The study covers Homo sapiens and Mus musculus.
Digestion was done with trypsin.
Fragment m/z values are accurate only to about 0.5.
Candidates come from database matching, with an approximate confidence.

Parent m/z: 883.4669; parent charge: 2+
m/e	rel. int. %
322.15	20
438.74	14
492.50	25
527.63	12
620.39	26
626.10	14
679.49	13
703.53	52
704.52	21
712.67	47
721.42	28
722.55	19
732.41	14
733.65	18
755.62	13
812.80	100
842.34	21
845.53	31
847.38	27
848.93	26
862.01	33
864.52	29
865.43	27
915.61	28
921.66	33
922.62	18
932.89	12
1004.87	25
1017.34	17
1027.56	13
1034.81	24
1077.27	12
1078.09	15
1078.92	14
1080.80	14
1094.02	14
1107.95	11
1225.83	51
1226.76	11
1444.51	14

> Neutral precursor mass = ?
1764.919 Da, where the mass equals 2 times (m/z − 1.00728).

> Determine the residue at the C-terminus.
Arginine [R].

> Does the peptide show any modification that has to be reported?
Yes, it carries carbamylation on the N-terminus.

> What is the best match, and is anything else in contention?
[+43.0058]-VSGSINMLSLTQGLFR (probable, 90%)

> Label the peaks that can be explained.
322.15 -> y2, 492.50 -> y4, 620.39 -> y5, 721.42 -> y6, 921.66 -> y8, 1034.81 -> y9, 812.80 -> y15²⁺, 732.41 -> b7, 845.53 -> b8, 703.53 -> y6-H2O, 915.61 -> b9-NH3, 1027.56 -> b10-H2O, 704.52 -> y6-H2O iso1, 922.62 -> y8 iso1

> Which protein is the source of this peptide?
Small ribosomal subunit protein uS5m (MRPS5, P82675, Homo sapiens), residues 336 to 351.

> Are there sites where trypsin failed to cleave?
No missed sites.

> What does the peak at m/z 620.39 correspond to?
The peak at m/z 620.39 is the ion y5, which here means the last 5 residues (QGLFR), charge 1+.